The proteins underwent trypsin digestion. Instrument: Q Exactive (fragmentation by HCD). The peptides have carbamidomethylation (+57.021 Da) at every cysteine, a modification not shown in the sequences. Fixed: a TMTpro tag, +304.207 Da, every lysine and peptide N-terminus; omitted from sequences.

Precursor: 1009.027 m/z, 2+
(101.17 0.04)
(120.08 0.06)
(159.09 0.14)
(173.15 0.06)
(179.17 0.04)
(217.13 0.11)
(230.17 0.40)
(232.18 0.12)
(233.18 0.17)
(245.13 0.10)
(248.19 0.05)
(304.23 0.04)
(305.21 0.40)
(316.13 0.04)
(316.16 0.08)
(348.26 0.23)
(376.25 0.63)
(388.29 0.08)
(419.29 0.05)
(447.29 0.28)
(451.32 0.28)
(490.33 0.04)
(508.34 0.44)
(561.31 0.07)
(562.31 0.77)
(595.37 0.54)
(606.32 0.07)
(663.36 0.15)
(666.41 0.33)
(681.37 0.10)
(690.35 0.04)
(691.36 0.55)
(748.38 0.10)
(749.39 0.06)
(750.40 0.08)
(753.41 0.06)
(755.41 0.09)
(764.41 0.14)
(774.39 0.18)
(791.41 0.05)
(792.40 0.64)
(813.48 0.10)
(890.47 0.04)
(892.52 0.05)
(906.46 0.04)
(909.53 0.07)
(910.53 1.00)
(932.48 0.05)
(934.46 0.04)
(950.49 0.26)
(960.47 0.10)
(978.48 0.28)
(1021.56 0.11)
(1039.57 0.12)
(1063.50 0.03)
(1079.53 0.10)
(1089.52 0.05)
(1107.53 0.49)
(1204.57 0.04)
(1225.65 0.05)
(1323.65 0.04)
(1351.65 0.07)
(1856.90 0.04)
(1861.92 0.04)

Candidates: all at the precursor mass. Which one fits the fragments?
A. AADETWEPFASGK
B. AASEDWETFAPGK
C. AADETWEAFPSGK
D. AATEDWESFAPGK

AADETWEPFASGK, candidate A. Matches (b and y ions) = 17 for A, 5 for B, 13 for C and 10 for D.

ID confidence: very strong, 99%
Ions assigned:
y6: 910.53
b3: 562.31
b5: 792.40
b1: 376.25
b4: 691.36
y3: 595.37
b7: 1107.53
y2: 508.34
whole tag: 305.21
y4: 666.41
b2: 447.29
y1: 451.32
b6: 978.48
a6: 950.49
a1: 348.26
b5-H2O: 774.39
a4: 663.36
a5: 764.41
Imm-W: 159.09
y7: 1039.57
y7-H2O: 1021.56
int. PF-CO: 217.13
b6-H2O: 960.47
int. PF: 245.13
a7: 1079.53
y5: 813.48
int. PFA: 316.16
b9: 1351.65
Imm-F: 120.08
y6-H2O: 892.52
a2: 419.29
b7-H2O: 1089.52
y8: 1225.65
y2-H2O: 490.33
int. WE: 316.13
b8: 1204.57
a9: 1323.65